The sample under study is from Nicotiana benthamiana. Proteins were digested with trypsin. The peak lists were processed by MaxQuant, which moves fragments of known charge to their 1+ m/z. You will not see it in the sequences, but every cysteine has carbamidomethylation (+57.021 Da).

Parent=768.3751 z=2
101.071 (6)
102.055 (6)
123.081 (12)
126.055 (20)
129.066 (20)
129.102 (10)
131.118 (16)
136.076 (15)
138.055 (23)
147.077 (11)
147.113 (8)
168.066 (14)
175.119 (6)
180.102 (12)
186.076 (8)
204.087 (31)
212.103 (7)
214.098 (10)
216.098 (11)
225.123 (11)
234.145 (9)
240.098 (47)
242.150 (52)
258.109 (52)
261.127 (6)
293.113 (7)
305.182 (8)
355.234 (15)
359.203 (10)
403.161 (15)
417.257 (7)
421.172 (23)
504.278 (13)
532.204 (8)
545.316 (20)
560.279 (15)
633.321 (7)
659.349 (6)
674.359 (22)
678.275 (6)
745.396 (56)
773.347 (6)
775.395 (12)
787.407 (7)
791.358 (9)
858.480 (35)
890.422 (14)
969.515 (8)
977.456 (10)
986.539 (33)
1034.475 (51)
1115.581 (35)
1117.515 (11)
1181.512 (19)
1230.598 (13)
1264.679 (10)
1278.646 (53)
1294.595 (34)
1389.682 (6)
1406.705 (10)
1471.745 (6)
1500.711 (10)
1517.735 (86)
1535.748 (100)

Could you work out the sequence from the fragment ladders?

The precursor m/z of 768.3751 at charge 2+ translates to a neutral mass of 1534.736 Da.

y ladder, starting at 19.018 for water plus a proton, read from the C-terminus:
y1 147.113: +128.095 = K
y2 234.145: +87.032 = S
y3 305.182: +71.037 = A
y5 504.278: +199.096 = a gap, perhaps A + Q
y6 633.321: +129.043 = E
y8 775.395: +142.074 = a gap consistent with A + A
y9 890.422: +115.027 = D
y10 977.456: +87.034 = S
y11 1034.475: +57.019 = G
y12 1181.512: +147.037 = M(+15.99)
y13 1294.595: +113.083 = L/I
From the last y ion to the intact peptide (MH+): 241.15 = a gap, perhaps L/I + Q

b series, N-terminal residue first, counted from a proton (1.007):
b2 242.150: +241.143 = a gap, perhaps L/I + Q
b3 355.234: +113.084 = L/I

So far the sequence reads [gap 241.143]LM[+15.9949]GSD[gap 142.074]E[gap 199.096]ASK, with masses in place of the unread parts. I and L are not distinguished.

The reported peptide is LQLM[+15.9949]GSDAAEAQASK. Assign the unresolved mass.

241.143: LQ, 241.143 by calculation
142.074: AA, 142.074 by calculation
199.096: AQ, 199.096 by calculation
Peptide mass: 1534.730 Da (calculated).

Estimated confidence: near certain
What each peak is: 1535.748 p | 242.150 b2 | 258.109 DAA internal | 1034.475 y11 | 1294.595 y13 | 1181.512 y12 | 355.234 b3 | 890.422 y9 | 504.278 y5 | 1230.598 y13-CH4SO | 775.395 y8 | 1117.515 y12-CH4SO | 225.123 b2-NH3 | 129.102 y1-H2O | 977.456 y10 | 234.145 y2 | 305.182 y3 | 147.113 y1 | 633.321 y6 | 101.071 imm. Q | 102.055 imm. E